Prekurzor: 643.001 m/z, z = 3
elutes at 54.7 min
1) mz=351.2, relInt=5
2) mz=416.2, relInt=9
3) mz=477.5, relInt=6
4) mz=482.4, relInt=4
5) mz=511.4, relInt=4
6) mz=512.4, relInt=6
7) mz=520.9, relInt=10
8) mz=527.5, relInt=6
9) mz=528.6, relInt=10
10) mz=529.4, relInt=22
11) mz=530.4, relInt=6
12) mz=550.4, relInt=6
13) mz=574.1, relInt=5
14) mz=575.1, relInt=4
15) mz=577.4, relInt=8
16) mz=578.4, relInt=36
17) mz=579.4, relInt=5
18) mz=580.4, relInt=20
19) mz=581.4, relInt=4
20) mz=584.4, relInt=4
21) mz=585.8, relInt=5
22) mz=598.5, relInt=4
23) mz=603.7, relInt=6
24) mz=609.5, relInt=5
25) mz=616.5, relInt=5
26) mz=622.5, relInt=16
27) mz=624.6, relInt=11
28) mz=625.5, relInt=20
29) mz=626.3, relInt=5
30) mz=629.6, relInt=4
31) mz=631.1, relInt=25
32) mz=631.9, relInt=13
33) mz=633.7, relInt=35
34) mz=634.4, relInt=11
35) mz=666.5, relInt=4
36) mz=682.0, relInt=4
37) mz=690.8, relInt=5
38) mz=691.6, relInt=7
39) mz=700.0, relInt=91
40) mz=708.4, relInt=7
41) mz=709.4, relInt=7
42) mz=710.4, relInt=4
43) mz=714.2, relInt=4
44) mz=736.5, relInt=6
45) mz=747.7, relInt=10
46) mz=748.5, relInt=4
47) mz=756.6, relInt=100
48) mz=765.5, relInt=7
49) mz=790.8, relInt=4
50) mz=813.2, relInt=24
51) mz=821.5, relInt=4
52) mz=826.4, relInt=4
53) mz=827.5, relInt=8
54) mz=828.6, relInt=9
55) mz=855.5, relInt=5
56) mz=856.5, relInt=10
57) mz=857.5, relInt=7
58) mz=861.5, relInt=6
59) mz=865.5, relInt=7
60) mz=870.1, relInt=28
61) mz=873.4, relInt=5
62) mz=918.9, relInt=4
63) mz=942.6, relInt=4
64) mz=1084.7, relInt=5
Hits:
1. TSNLLNEN(deam)SSSLHGLLAR 70%
2. TSNLLN(deam)ENSSSLHGLLAR 20%
Precursor neutral mass: 1925.981 Da
Annotated peaks, assuming the first: 416.2 = b4, 477.5 = y9++, 520.9 = y10++, 529.4 = y5 or b5, 578.4 = y11++, 580.4 = y16+++, 622.5 = b12-H2O++, 625.5 = b6-H2O, 666.5 = y6, 700.0 = y13++ or b13++, 756.6 = y14++, 813.2 = y15++, 870.1 = y16++

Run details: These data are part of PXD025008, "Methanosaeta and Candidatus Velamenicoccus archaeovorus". Experimental condition: run type: fraction series; organism: Methanosaeta and Candidatus Velamenicoccus archaeovorus (enrichment culture); material: cells; medium: methanogenic medium with limonene as carbon source; extract: 10 000 S pellet (10kS cells); fraction: gel slice 02. Enzyme: trypsin. Fragmentation: CID; instrument: LTQ Orbitrap Velos. MS2 resolution: low (0.5 m/z tolerance).